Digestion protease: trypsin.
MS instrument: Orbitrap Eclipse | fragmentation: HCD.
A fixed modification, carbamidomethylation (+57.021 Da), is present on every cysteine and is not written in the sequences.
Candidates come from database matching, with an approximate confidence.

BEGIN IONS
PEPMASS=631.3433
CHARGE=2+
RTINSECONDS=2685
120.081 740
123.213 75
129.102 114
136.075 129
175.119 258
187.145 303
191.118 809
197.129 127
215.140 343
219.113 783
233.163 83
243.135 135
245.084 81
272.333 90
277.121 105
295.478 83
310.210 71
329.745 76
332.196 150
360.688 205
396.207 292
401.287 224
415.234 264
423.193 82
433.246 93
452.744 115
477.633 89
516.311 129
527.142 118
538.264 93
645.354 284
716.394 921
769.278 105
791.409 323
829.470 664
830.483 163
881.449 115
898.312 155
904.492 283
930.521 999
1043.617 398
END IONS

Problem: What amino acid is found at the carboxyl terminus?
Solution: Arginine (R).

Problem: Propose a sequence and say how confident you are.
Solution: M[Oxidation]VVSIAEDLLR
Est. probability: 0.99
Competing matches: nothing close

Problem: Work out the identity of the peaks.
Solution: y1 at 175.119, a2 at 219.113, y3 at 401.287, y4 at 516.311, y5 at 645.354, y6 at 716.394, y7 at 829.470